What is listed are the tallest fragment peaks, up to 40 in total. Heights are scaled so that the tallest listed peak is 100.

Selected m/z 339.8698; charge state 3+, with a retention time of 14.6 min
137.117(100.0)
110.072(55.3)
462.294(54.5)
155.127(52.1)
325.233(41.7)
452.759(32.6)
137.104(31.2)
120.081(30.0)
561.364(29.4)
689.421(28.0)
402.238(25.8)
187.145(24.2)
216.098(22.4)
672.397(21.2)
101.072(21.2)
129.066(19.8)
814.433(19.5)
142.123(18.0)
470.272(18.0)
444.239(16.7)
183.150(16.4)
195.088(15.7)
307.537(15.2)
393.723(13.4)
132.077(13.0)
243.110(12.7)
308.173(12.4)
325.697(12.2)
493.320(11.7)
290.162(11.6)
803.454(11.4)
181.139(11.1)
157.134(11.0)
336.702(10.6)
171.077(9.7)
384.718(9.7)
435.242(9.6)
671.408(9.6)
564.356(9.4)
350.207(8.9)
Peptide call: ITNQVHGLK[Label:13C(6)15N(2)]
P(correct): 99%
Could also be: none found
PTMs: a heavy SILAC label on K9 | Calculated mass: 1016.5858 Da | Error: +1.7 ppm | Share of listed intensity explained: 65% | Cleavages seen: 7 of 8 | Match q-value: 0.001 | Species: Homo sapiens | Order not shown by the fragments: G7-L8
Annotation: immonium Q at 101.072, immonium H at 110.072, y1-H2O at 137.117, y1 at 155.127, a2 at 187.145, internal HG at 195.088, internal TN at 216.098, internal NQ at 243.110, internal HGL at 308.173, y3 at 325.233, y6-NH3²⁺ at 336.702, y7-NH3²⁺ at 393.723, y7²⁺ at 402.238, y8²⁺ at 452.759, y4 at 462.294, y5 at 561.364, y6-NH3 at 672.397, y6 at 689.421, y7 at 803.454

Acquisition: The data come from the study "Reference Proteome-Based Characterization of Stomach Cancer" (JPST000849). The sample originates from Homo sapiens. Gastric cancer cell lysates mixed with a heavy SILAC-labelled reference proteome, digested, peptides fractionated, and fractions analysed by LC-MS/MS on a Q Exactive. Sample conditions: strain: SNU-16; material: cells; health: stomach cancer; fraction: fraction 6. The protease here was trypsin. Setup: Q Exactive, HCD.